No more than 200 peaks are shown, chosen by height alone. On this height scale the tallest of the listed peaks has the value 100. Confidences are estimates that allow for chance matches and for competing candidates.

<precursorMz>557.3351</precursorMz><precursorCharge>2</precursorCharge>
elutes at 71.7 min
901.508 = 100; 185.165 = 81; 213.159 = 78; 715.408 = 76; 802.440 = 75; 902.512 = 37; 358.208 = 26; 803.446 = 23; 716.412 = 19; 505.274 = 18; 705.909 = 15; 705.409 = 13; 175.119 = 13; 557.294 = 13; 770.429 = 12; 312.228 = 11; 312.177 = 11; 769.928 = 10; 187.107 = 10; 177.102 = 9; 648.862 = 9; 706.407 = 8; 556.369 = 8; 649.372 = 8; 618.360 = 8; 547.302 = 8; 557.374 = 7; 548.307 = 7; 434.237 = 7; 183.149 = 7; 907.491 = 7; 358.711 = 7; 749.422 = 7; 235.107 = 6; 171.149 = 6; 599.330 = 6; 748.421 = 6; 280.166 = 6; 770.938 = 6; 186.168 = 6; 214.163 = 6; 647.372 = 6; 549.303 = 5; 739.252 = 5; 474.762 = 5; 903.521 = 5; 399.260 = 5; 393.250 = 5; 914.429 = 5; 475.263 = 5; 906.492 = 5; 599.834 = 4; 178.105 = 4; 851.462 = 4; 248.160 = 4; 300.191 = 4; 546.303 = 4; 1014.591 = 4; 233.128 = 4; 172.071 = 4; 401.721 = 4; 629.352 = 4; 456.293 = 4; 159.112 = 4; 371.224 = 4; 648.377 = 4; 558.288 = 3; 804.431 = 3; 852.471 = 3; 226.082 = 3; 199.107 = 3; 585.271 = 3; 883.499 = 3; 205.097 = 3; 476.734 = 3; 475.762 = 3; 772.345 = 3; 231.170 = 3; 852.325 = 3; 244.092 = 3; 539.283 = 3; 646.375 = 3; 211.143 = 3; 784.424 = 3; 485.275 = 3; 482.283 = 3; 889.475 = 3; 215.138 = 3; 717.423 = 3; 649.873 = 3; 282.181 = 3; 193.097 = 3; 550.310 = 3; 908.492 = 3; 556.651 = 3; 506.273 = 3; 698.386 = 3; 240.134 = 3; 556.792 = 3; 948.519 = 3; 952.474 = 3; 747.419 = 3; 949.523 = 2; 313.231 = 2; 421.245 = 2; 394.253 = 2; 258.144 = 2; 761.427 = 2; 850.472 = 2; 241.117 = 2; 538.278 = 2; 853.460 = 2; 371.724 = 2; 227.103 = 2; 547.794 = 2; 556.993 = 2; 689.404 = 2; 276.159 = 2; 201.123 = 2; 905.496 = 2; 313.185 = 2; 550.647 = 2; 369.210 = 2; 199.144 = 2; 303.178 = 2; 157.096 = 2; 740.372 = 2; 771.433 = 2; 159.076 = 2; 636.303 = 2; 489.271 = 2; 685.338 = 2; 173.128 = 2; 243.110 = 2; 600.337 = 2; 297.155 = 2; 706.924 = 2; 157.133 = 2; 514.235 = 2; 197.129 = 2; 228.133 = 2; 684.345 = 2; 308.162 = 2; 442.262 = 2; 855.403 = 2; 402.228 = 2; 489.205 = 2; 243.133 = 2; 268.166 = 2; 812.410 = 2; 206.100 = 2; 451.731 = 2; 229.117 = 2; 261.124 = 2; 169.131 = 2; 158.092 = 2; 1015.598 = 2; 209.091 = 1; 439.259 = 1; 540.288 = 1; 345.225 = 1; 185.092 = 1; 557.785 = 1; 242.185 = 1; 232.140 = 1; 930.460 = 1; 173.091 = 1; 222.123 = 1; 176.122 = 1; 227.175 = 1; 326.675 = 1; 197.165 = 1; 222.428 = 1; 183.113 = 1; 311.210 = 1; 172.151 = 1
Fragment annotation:
175.119 → y1+ +R
434.237 → y4+ +GTT
505.274 → y5+ +A
618.360 → y6+ +I
715.408 → y7+ +P
358.208 → y7++
802.440 → y8+ +S
401.721 → y8++
901.508 → y9+ +V
1014.591 → y10+ +I
213.159 → b2+ +VI
312.228 → b3+ +V
399.260 → b4+ +S
158.092 → y1-NH3+
698.386 → y7-NH3+
784.424 → y8-H2O+
883.499 → y9-H2O+
185.165 → a2+
157.096 → int(SP-CO)
159.076 → int(GT)
159.112 → int(VS-CO)
183.149 → int(PI-CO)
185.092 → int(SP)
187.107 → int(VS)
211.143 → int(PI)
282.181 → int(PIA)
300.191 → int(IVS)
369.210 → int(SPIA)
176.122 → y1+ 13C
186.168 → a2+ 13C
214.163 → b2+ 13C
313.231 → b3+ 13C
358.711 → y7++ 13C
506.273 → y5+ 13C
716.412 → y7+ 13C
803.446 → y8+ 13C
902.512 → y9+ 13C
903.521 → y9+ 13C2
1015.598 → y10+ 13C
Candidates: {"VIVSPIAGTTR": "very strong, 99%"}
Mods: none; Molecular formula: C49H88N14O15; Theoretical neutral mass: 1112.6554 Da; Matched intensity: 58%; Bond coverage: 8 of 10; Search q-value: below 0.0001; Protein: GTPase Der (der, O67749); Position in protein: 200-210; Neutral mass: 1112.656 Da; Residues the ladder does not order: G8-T10

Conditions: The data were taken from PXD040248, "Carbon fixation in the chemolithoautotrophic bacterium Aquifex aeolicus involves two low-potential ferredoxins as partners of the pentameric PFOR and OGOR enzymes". Species sampled: Aquifex aeolicus. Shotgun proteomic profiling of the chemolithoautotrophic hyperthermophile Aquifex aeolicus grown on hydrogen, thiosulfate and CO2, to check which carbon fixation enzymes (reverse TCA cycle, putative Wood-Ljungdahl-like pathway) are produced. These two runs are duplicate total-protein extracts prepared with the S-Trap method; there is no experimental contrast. The digestion used trypsin. Spectra were recorded on Q Exactive using HCD fragmentation.